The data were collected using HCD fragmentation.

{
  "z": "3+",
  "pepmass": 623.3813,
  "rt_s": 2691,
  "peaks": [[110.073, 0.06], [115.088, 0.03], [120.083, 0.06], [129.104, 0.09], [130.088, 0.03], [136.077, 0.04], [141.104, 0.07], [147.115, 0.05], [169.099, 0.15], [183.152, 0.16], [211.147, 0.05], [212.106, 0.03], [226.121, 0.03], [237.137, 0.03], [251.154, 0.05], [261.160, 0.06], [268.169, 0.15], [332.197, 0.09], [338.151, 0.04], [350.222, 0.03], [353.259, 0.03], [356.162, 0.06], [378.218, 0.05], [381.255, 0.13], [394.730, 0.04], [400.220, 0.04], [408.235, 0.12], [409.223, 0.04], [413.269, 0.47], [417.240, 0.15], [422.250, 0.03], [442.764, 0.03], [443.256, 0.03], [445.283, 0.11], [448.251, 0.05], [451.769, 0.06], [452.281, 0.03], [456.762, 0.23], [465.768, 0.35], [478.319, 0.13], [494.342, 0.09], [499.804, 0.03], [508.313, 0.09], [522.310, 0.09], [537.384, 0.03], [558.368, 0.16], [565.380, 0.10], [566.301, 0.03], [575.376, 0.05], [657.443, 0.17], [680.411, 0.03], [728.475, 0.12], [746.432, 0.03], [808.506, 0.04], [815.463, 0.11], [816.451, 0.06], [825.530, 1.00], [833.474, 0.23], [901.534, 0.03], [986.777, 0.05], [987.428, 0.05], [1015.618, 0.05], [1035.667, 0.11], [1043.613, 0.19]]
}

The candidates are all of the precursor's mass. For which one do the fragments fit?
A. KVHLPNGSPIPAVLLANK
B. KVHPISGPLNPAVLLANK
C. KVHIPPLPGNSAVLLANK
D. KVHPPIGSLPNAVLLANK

A; KVHLPNGSPIPAVLLANK. Matches among the b and y ions: 16 for A, 11 for B, 8 for C and 6 for D.

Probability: 99%
Assigned peaks:
* 110.073 = imm. H
* 129.104 = y1-18
* 130.088 = y1-17
* 141.104 = int PA-28
* 147.115 = y1
* 169.099 = int PA
* 211.147 = b2-17
* 212.106 = int PN
* 237.137 = int VH
* 251.154 = int HL
* 261.160 = y2
* 268.169 = int PAV
* 332.197 = y3
* 350.222 = int VHL
* 356.162 = int PNGS
* 381.255 = int IPAV
* 408.235 = b8-18^2
* 413.269 = y8^2
* 417.240 = b8^2
* 445.283 = y4
* 456.762 = b9-18^2
* 465.768 = b9^2
* 478.319 = b4
* 494.342 = int PAVLL
* 522.310 = b10^2
* 558.368 = y5
* 565.380 = int PAVLLA
* 566.301 = int PNGSPI
* 575.376 = b5
* 657.443 = y6
* 728.475 = y7
* 808.506 = y8-17
* 815.463 = b8-18
* 816.451 = b8-17
* 825.530 = y8
* 833.474 = b8
* 1015.618 = a10
* 1035.667 = y10
* 1043.613 = b10